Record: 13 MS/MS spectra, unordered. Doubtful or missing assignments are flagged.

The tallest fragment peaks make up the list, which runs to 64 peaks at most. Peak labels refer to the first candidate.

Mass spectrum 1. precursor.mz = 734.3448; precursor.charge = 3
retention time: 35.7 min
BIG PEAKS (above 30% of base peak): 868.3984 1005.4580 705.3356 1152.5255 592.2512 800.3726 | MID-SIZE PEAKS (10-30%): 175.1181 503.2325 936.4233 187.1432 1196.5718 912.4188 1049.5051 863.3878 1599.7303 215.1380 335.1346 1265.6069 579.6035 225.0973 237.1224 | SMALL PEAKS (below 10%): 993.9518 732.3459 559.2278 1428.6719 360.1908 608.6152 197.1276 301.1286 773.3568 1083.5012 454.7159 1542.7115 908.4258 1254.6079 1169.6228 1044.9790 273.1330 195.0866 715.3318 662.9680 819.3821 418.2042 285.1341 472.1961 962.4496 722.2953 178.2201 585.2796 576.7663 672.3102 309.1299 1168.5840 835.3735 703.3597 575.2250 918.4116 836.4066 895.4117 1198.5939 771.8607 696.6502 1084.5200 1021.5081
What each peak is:
175.1181 → y1
187.1432 → a2
195.0866 → HG internal
197.1276 → b2-H2O
215.1380 → b2
225.0973 → SH internal
273.1330 → HY-CO internal
285.1341 → FH internal
301.1286 → HY internal
309.1299 → HGN internal
335.1346 → GNY internal
360.1908 → b3-H2O
418.2042 → y3
472.1961 → HGNY internal
503.2325 → y7++
575.2250 → y4-NH3
576.7663 → y8++
592.2512 → y4
608.6152 → y14+++
662.9680 → y15+++
696.6502 → y16+++
705.3356 → y5
771.8607 → y11++
773.3568 → b7
800.3726 → y12++
868.3984 → y6
908.4258 → a8
912.4188 → y14++
918.4116 → b8-H2O
936.4233 → b8
993.9518 → y15++
1005.4580 → y7
1021.5081 → a9
1049.5051 → b9
1152.5255 → y8
1168.5840 → a10
1196.5718 → b10
1265.6069 → y9
1428.6719 → y10
1542.7115 → y11
1599.7303 → y12
Shortlist:
1. LTYSHGNYLFHYIC(pam)QDR: 90%
Modifications: propionamide on C14
Order not shown by the fragments: S4-H5, Q15-D16

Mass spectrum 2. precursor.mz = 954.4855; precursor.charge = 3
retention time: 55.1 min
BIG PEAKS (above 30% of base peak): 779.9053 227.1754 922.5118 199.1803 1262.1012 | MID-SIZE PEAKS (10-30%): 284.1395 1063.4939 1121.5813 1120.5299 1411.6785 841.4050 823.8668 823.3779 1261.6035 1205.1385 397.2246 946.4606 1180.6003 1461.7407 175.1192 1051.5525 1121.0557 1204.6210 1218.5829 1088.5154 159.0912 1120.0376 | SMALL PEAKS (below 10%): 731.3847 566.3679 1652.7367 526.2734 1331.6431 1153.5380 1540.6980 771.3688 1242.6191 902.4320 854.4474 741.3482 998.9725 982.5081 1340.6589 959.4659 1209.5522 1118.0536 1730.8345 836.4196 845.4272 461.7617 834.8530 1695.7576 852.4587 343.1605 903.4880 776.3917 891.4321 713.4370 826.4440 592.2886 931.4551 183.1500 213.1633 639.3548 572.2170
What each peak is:
159.0912 → Imm-W
199.1803 → a2
227.1754 → b2
397.2246 → LPW internal
461.7617 → y9++
592.2886 → PATHNA internal
841.4050 → y22+++
891.4321 → y16++
922.5118 → y9
946.4606 → y17-H2O++
998.9725 → y18++
1051.5525 → y10
1063.4939 → y19++
1120.0376 → y20++
1120.5299 → y20++ isotope
1180.6003 → y11
1261.6035 → y22++
1262.1012 → y22++ isotope
1411.6785 → y13
1540.6980 → y14
Shortlist:
1. LLLPWLESQIQEGC(pam)EEPATHNALAK: 40%
2. something unlisted: 60%

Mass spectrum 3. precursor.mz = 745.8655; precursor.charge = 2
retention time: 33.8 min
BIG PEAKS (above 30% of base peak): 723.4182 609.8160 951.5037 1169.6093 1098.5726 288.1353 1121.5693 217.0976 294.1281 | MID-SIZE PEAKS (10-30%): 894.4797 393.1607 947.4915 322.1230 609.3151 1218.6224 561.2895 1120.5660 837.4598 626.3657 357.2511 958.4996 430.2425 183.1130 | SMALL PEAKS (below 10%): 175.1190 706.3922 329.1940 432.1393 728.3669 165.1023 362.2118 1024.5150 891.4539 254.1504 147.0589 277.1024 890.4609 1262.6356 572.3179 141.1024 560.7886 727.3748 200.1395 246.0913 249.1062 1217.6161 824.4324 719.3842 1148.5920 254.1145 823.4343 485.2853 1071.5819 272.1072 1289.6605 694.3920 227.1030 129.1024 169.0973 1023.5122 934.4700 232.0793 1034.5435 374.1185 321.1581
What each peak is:
175.1190 → y1
246.0913 → C(pam)A internal
294.1281 → a2
322.1230 → b2
329.1940 → y3
362.2118 → y7++
393.1607 → b3
430.2425 → y4
626.3657 → y6
706.3922 → y7-NH3
723.4182 → y7
837.4598 → y8
894.4797 → y9
934.4700 → y10-NH3
951.5037 → y10
1098.5726 → y11
1169.6093 → y12
Shortlist:
1. FC(pam)AFGGNPPVTGPR: 75%
2. something unlisted: 25%

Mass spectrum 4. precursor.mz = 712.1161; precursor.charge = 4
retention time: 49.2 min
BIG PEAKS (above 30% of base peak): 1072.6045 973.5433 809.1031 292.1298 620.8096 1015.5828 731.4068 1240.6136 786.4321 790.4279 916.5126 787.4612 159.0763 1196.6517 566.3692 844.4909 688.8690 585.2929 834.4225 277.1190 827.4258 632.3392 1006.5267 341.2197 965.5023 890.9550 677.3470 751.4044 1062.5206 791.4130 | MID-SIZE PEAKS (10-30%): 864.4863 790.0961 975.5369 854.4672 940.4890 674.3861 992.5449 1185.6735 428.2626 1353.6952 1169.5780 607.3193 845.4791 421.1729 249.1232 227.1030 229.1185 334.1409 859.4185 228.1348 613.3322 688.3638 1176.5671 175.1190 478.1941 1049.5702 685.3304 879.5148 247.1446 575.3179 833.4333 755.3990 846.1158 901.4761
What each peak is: -
Shortlist: unidentified

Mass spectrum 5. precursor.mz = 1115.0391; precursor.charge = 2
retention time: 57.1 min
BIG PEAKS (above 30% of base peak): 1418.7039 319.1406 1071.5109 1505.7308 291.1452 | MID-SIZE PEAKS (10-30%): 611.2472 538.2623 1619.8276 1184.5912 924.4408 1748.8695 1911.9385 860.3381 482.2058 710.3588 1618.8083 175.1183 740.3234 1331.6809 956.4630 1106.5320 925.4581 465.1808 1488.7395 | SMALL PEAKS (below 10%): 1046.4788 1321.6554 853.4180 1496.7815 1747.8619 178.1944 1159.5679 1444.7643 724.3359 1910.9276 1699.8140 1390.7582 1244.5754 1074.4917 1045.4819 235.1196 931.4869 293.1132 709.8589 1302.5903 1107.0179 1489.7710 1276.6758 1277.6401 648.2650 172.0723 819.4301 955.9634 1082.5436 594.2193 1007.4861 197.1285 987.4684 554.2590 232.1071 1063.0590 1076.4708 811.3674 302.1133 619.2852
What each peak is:
172.0723 → b1
175.1183 → y1
235.1196 → PH internal
291.1452 → a2
293.1132 → YE internal
302.1133 → b2-NH3
319.1406 → b2
465.1808 → b3-NH3
482.2058 → b3
538.2623 → y4
594.2193 → b4-NH3
611.2472 → b4
709.8589 → y12++
724.3359 → b5
740.3234 → y6
811.3674 → b6
853.4180 → y7
924.4408 → y8
955.9634 → y16++
956.4630 → y16++ isotope
1045.4819 → b8
1071.5109 → y9
1106.5320 → prec-NH3++
1184.5912 → y10
1321.6554 → y11
1418.7039 → y12
1488.7395 → y13-NH3
1489.7710 → b12
1505.7308 → y13
1618.8083 → y14
1747.8619 → y15
1748.8695 → y15 isotope
1910.9276 → y16
1911.9385 → y16 isotope
Shortlist:
1. (cam)-NFYELSPHIFALSDEAYR: 75%
2. something unlisted: 25%

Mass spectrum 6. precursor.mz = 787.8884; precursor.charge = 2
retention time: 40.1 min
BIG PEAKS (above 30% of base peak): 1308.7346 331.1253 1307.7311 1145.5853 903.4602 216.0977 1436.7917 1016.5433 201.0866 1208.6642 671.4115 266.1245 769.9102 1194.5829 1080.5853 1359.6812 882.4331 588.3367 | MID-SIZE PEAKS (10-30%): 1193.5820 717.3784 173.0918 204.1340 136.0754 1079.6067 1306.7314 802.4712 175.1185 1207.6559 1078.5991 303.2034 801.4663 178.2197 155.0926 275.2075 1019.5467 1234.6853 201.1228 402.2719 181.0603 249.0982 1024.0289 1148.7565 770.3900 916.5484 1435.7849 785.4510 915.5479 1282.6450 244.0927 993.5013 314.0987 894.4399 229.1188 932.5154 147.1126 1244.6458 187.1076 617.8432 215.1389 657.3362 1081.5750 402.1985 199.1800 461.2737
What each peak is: -
Shortlist: no confident match

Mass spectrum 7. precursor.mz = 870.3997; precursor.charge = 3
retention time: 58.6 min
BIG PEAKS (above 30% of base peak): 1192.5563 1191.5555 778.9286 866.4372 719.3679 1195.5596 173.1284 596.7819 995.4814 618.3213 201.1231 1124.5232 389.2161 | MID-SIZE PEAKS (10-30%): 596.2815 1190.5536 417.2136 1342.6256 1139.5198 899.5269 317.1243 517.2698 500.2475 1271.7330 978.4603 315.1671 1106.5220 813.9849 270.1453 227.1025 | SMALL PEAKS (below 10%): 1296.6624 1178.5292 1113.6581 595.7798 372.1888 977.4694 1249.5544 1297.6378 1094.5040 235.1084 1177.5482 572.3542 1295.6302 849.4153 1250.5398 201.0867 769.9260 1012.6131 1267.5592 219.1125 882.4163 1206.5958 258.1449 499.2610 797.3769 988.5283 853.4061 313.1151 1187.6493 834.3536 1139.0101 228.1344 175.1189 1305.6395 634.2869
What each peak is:
173.1284 → a2
201.0867 → AE internal
201.1231 → b2
219.1125 → FA internal
228.1344 → LN internal
235.1084 → SF internal
258.1449 → y2-NH3
315.1671 → b3
317.1243 → NW(ox) internal
372.1888 → y3-NH3
389.2161 → y3
499.2610 → y4-H2O
500.2475 → y4-NH3
517.2698 → y4
618.3213 → y5
719.3679 → y6
849.4153 → y7-NH3
866.4372 → y7
977.4694 → y8-H2O
978.4603 → y8-NH3
995.4814 → y8
1106.5220 → y9-H2O
1124.5232 → y9
1139.0101 → y19-H2O++
1139.5198 → y19-H2O++ isotope
1177.5482 → y10-H2O
1178.5292 → y10-NH3
1195.5596 → y10
1249.5544 → b11-H2O
1250.5398 → b11-NH3
1267.5592 → b11
1342.6256 → y11
Shortlist:
1. SLNW(ox)SSFVDNTFAEEFTTQNQK: 65%
2. something unlisted: 35%

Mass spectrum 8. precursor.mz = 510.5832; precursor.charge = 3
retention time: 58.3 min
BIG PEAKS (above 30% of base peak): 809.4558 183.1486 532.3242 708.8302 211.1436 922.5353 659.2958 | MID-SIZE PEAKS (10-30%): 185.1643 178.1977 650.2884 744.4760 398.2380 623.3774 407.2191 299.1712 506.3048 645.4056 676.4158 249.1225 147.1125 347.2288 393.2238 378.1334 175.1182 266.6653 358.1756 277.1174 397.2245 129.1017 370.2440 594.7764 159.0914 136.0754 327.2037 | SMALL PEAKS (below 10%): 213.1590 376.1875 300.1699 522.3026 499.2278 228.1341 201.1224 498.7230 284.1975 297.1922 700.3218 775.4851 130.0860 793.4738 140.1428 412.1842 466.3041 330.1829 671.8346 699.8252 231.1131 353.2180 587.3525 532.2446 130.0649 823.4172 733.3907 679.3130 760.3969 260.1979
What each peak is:
175.1182 → y1
185.1643 → a2
213.1590 → b2
284.1975 → GLL internal
393.2238 → y3
506.3048 → y4
594.7764 → y10++
650.2884 → y11-H2O++
659.2958 → y11++
676.4158 → y6
699.8252 → y12-H2O++
700.3218 → y12-NH3++
708.8302 → y12++
775.4851 → y7
Shortlist:
1. IVEMEDVGLLFAR and a calcium ion in place of two protons (+37.947 Da), position not fixed by the fragments: 90%

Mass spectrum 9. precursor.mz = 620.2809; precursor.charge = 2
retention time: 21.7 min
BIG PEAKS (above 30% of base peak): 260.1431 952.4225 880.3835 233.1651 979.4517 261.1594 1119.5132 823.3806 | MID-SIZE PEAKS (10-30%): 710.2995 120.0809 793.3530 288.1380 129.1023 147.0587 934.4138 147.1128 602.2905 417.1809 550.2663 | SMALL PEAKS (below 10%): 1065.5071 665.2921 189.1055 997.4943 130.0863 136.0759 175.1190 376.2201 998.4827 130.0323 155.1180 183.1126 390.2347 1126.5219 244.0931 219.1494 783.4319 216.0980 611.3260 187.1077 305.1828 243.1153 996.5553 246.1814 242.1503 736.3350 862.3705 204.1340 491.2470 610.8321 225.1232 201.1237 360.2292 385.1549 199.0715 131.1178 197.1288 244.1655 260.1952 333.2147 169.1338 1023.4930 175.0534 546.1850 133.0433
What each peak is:
129.1023 → y1-H2O
130.0863 → y1-NH3
133.0433 → Imm-C(cam)
147.0587 → a1
147.1128 → y1
187.1077 → SV internal
246.1814 → y2
260.1431 → a2
288.1380 → b2
333.2147 → y3
390.2347 → y4
417.1809 → b3
550.2663 → y5
710.2995 → y6
823.3806 → y7
934.4138 → y8-H2O
952.4225 → y8
1065.5071 → y9
Shortlist:
1. C(pam)IELC(cam)C(cam)GSVK: 90%
Modifications: propionamide on C1, carbamidomethylation on C5 and carbamidomethylation on C6
Order not shown by the fragments: none

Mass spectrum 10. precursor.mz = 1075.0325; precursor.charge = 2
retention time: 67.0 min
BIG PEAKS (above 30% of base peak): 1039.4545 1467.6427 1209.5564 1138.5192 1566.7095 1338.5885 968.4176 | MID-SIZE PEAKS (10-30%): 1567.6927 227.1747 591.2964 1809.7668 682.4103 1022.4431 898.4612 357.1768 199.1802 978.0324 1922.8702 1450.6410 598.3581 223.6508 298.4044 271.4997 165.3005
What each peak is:
199.1802 → a2
227.1747 → b2
357.1768 → LDQ internal
591.2964 → y4
682.4103 → b6
968.4176 → y7
1022.4431 → y8-NH3
1039.4545 → y8
1138.5192 → y9
1209.5564 → y10
1338.5885 → y11
1450.6410 → y12-NH3
1467.6427 → y12
1566.7095 → y13
1809.7668 → y15
1922.8702 → y16
Shortlist:
1. ILLDQVEEAVADFDE(me)C(cam)IR: 75%
2. ILLDQVEEAVADFDEC(cam)IR(me): 5%
3. something unlisted: 20%
Too few site-determining ions to place the modification firmly.

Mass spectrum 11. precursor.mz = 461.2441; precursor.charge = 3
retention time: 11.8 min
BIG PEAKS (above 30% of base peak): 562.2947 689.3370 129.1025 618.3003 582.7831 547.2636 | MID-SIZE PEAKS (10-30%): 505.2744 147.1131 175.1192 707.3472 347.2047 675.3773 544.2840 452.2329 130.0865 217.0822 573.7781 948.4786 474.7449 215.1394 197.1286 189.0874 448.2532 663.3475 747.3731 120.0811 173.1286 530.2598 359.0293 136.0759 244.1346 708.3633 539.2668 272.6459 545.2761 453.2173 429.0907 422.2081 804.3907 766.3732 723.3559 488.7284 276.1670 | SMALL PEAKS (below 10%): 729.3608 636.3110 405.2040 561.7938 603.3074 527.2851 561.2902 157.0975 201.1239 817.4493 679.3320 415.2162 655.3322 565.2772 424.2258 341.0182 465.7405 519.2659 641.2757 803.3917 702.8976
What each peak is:
175.1192 → y1
244.1346 → y5-H2O++
272.6459 → y6-H2O++
276.1670 → y2
347.2047 → y3
448.2532 → y4
505.2744 → y5
544.2840 → y6-H2O
547.2636 → b4-H2O
562.2947 → y6
565.2772 → b4
618.3003 → b5-H2O
636.3110 → b5
675.3773 → y7
689.3370 → b6-H2O
707.3472 → b6
817.4493 → y9
Shortlist:
1. (cam)-ELQHAALGGTATR: 40%
2. ELQH(cam)AALGGTATR: 25%
3. E(cam)LQHAALGGTATR: 10%
4. something unlisted: 25%
Too few site-determining ions to place the modification firmly.

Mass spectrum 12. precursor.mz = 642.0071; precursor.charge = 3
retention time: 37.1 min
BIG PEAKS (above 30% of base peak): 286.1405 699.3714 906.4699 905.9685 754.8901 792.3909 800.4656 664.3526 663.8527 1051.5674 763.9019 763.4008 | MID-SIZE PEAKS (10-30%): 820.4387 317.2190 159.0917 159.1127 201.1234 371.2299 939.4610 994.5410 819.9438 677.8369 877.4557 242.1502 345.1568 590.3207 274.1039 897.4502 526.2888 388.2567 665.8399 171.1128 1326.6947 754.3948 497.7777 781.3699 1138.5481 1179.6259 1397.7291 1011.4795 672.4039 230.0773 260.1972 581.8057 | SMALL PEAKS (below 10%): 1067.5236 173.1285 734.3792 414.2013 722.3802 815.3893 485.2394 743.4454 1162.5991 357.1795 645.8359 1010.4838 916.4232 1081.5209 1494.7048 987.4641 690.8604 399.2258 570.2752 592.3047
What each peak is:
159.1127 → y3++
171.1128 → b2
242.1502 → LQ internal
260.1972 → y2
286.1405 → b3
317.2190 → y3
357.1795 → DLQ internal
371.2299 → y4-NH3
388.2567 → y4
399.2258 → b4
414.2013 → GDLQ internal
497.7777 → y10++
526.2888 → y11++
581.8057 → y12-NH3++
590.3207 → y12++
663.8527 → y13++
664.3526 → y13++ isotope
672.4039 → y7
690.8604 → y14-NH3++
699.3714 → y14++
743.4454 → y8
754.8901 → y15-NH3++
763.4008 → y15++
763.9019 → y15++ isotope
800.4656 → y9
819.9438 → y16++
820.4387 → y16++ isotope
877.4557 → y17++
897.4502 → y18-NH3++
905.9685 → y18++
906.4699 → y18++ isotope
994.5410 → y10
1051.5674 → y11
1162.5991 → y12-NH3
1179.6259 → y12
1326.6947 → y13
1397.7291 → y14
Shortlist:
1. IGDLQAFQGH(cam)GAGNLAGLK: 75%
2. something unlisted: 25%

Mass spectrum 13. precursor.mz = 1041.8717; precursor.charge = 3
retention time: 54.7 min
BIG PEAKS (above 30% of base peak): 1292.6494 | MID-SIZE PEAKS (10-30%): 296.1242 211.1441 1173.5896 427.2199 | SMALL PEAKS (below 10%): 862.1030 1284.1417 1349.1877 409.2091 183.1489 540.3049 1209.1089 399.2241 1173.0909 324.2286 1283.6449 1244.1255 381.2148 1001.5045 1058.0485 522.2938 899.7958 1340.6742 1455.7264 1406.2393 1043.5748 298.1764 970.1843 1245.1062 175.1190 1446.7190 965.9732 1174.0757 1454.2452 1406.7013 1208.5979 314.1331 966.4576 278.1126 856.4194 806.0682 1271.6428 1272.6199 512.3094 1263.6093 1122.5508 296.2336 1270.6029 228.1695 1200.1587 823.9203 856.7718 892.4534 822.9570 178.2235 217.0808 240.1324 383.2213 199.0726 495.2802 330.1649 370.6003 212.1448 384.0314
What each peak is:
175.1190 → y1
183.1489 → PL-CO internal
199.0726 → b2-H2O
211.1441 → PL internal
217.0808 → b2
240.1324 → PAA internal
296.1242 → b3-H2O
298.1764 → SPL internal
314.1331 → b3
324.2286 → PLL internal
399.2241 → a4
409.2091 → b4-H2O
427.2199 → b4
512.3094 → a5
522.2938 → b5-H2O
540.3049 → b5
823.9203 → y14++
892.4534 → y15++
965.9732 → y16++
1001.5045 → y17++
1058.0485 → y18++
1122.5508 → y19++
1173.0909 → y20++
1173.5896 → y20++ isotope
1208.5979 → y21++
1244.1255 → y22++
1283.6449 → y23-H2O++
1284.1417 → y23-NH3++
1292.6494 → y23++
1340.6742 → b25++
1349.1877 → y24++
1446.7190 → y12
1454.2452 → y26++
Shortlist:
1. ESPLLPAATELAFHTVNC(cam)SALNAE(me)ELRR: 30%
2. ESPLLPAATELAFHTVNC(cam)SALNAEE(me)LRR: 30%
3. ESPLLPAATELAFHTVNC(cam)SALNAEELR(me)R: 25%
4. something unlisted: 15%
Too few site-determining ions to place the modification firmly.

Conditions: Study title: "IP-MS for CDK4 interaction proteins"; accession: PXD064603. Species sampled: Homo sapiens. Flag immunoprecipitation-mass spectrometry was used to find proteins that interact with CDK4, seeking deubiquitinases that control CDK4 stability. HEK-293T cells were transfected with Flag-tagged CDK4 or an empty Flag vector and the anti-Flag pull-downs were compared. Conditions of this sample: strain: HEK-293T; material: cells; genotype: Flag empty vector; treatment: anti-Flag immunoprecipitation; time: 48 h after transfection; extract: Flag M2-agarose pull-down, SDS-PAGE. Cleaved with trypsin. Note that the data were acquired on Orbitrap Fusion Lumos with HCD fragmentation.